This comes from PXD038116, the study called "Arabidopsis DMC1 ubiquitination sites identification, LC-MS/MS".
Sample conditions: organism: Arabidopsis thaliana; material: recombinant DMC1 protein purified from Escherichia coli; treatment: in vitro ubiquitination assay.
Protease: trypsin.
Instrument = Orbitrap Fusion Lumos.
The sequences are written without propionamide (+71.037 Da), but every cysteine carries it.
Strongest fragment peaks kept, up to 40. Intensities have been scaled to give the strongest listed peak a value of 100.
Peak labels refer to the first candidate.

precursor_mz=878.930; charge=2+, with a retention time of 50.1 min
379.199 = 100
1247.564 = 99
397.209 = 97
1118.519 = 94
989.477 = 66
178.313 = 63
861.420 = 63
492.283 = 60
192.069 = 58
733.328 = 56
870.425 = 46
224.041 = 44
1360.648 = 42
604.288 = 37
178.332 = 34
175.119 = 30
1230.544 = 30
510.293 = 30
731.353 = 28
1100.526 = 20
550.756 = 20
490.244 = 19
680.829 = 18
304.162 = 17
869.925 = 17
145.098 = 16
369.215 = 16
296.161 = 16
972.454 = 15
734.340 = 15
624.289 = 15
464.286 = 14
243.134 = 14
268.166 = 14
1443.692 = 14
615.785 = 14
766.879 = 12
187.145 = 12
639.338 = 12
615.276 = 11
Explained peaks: {"175.119": "y1", "243.134": "internal-LE", "268.166": "a3", "296.161": "b3", "304.162": "y2", "369.215": "a4", "379.199": "b4-H2O", "397.209": "b4", "490.244": "y3", "492.283": "b5-H2O", "510.293": "b5", "550.756": "y8-H2O^2", "604.288": "y4", "615.276": "y9-H2O^2", "624.289": "y9^2", "639.338": "b6", "680.829": "y10^2", "731.353": "y11^2", "733.328": "y5", "766.879": "y12^2", "861.420": "y6", "869.925": "prec-H2O^2", "870.425": "prec-NH3^2", "972.454": "y7-NH3", "989.477": "y7", "1100.526": "y8-H2O", "1118.519": "y8", "1230.544": "y9-NH3", "1247.564": "y9", "1360.648": "y10", "1443.692": "y11-H2O"}
Likeliest peptide: (-17.03)-QLATLEEQKENWER, probability 99%
Calculated monoisotopic mass: 1755.8428 Da
Share of listed intensity explained: 81%
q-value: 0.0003
Residues whose order the peaks leave open: Q1-L2